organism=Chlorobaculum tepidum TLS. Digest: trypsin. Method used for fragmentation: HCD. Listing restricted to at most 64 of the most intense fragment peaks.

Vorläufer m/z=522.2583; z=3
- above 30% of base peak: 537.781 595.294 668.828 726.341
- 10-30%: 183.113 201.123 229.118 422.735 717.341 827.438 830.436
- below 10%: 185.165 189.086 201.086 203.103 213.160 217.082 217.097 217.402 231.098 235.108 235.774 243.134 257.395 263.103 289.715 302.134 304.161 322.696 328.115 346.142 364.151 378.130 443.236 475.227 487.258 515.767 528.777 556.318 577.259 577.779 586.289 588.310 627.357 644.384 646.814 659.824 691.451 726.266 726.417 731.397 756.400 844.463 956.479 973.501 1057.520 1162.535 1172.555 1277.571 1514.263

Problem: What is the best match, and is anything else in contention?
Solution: LDFDTEAEAIRER
Certainty: 99%

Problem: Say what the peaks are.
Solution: 189.086 internal DT-CO, 201.086 internal EA, 201.123 a2, 203.103 internal TE-CO, 217.082 internal DT, 229.118 b2, 231.098 internal TE, 235.108 internal DF-CO, 263.103 internal DF, 302.134 internal TEA, 304.161 y2, 322.696 y5²⁺, 346.142 internal FDT-H2O, 364.151 internal FDT, 378.130 internal DFD, 422.735 y7²⁺, 443.236 y3-NH3, 487.258 y8²⁺, 528.777 y9-H2O²⁺, 537.781 y9²⁺, 556.318 y4-NH3, 586.289 y10-H2O²⁺, 595.294 y10²⁺, 627.357 y5-NH3, 644.384 y5, 659.824 y11-H2O²⁺, 668.828 y11²⁺, 717.341 y12-H2O²⁺, 726.341 y12²⁺, 756.400 y6-NH3, 827.438 y7-NH3, 844.463 y7, 956.479 y8-NH3, 973.501 y8, 1057.520 y9-NH3, 1172.555 y10-NH3

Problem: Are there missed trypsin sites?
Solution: Missed after R11; count 1.

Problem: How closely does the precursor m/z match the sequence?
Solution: Since the calculated m/z is 522.2582, the error works out to +0.1 ppm.

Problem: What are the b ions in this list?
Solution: b2.